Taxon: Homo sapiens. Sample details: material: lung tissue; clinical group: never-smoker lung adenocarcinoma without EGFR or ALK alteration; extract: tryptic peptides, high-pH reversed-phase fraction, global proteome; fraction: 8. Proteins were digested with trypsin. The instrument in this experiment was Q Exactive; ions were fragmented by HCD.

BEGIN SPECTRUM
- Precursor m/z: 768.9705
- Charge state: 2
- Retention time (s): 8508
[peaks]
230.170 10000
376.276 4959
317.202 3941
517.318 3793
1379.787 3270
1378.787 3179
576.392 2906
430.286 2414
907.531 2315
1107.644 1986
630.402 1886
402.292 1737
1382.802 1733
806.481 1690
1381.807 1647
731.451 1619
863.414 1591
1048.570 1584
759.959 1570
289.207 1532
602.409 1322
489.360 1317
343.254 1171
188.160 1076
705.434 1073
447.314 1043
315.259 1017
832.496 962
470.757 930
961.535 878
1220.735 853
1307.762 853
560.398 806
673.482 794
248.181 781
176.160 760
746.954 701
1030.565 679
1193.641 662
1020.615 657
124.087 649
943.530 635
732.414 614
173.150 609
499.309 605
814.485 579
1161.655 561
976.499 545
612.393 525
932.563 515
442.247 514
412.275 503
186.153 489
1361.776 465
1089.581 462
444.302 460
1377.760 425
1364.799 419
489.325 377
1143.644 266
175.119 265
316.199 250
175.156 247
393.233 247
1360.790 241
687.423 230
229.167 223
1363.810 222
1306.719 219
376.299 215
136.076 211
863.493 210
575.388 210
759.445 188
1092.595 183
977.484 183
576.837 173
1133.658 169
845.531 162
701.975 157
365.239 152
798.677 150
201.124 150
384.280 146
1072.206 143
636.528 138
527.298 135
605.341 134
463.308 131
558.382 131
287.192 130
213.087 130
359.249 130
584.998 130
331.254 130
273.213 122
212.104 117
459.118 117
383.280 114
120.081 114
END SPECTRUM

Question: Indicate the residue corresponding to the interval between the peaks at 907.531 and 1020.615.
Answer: The separation is 113.084, consistent with leucine or isoleucine (L/I) at residue mass 113.084.

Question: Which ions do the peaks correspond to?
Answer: {"y1 +K[TMT6plex]": 376.276, "y2 +L": 489.360, "y3 +S": 576.392, "y4 +E": 705.434, "y5 +T": 806.481, "y6 +T": 907.531, "y7 +I": 1020.615, "y8 +S": 1107.644, "y9 +I": 1220.735, "b1 +[TMT6plex]-S": 317.202, "b2 +I": 430.286, "b3 +S": 517.318, "b4 +I": 630.402, "b5 +T": 731.451, "b6 +T": 832.496, "b7 +E": 961.535, "b8 +S": 1048.570, "b9 +L": 1161.655, "y1-NH3": 359.249, "y3-H2O": 558.382, "y4-H2O": 687.423, "b2-H2O": 412.275, "b3-H2O": 499.309, "b4-H2O": 612.393, "b6-H2O": 814.485, "b7-H2O": 943.530, "b8-H2O": 1030.565, "b9-H2O": 1143.644, "a1": 289.207, "a2": 402.292, "a3": 489.325, "a4": 602.409, "a9": 1133.658, "precursor-H2O++": 759.959, "internal IS": 201.124, "tag ion": 230.170}

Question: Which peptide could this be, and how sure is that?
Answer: [TMT6plex]-SISITTESLK[TMT6plex] - fairly high